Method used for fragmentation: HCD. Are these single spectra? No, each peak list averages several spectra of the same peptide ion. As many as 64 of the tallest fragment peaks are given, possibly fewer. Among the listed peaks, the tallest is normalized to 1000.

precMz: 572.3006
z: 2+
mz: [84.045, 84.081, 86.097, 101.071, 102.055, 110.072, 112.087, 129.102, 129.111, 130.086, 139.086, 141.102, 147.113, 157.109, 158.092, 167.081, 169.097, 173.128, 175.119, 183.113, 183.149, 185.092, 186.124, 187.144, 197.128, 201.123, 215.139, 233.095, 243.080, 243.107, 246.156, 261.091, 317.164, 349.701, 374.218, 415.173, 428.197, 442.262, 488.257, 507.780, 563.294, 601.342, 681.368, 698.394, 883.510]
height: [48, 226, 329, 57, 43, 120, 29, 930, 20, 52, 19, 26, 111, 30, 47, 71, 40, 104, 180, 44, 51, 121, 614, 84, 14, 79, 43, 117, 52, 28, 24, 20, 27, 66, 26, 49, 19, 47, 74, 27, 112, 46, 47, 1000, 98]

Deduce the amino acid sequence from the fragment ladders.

A precursor at m/z 572.3006 with charge 2+ means a neutral mass of 1142.587 Da.

y series, read from the C-terminus, beginning at water plus a proton (19.018):
y1 175.119: +156.101 = R
y2 246.156: +71.037 = A
y3 374.218: +128.062 = Q
y4 488.257: +114.039 = N
y5 601.342: +113.085 = L/I
y6 698.394: +97.052 = P
y8 883.510: +185.116 = a gap consistent with G + K
Delta (MH+ - last y): 260.08 = a gap consistent with E + M

Reading, N- to C-terminus: <260.08><185.116>PLNQAR (unresolved stretches are given as masses). Each L may be isoleucine.

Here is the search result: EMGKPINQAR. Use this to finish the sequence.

EM accounts for the 260.08 gap (calc. 260.083).
GK accounts for the 185.116 gap (calc. 185.116).
The peptide's calculated mass is 1142.587 Da.

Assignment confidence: 99%
Peaks accounted for: 698.394 = y6; 186.124 = internal-GK; 86.097 = imm L/I; 84.081 = imm K-NH3; 175.119 = y1; 233.095 = a2; 563.294 = precursor-H2O++; 883.510 = y8; 488.257 = y4; 349.701 = y6++; 101.071 = imm Q; 243.080 = b2-H2O; 84.045 = imm E-H2O; 442.262 = y8++; 681.368 = y6-NH3; 158.092 = y1-NH3; 601.342 = y5; 102.055 = a1; 157.109 = y1-H2O; 112.087 = imm R-NH3; 243.107 = internal-NQ; 317.164 = internal-MGK; 507.780 = y9++; 374.218 = y3; 246.156 = y2; 261.091 = b2; 129.111 = imm R; 428.197 = b4-H2O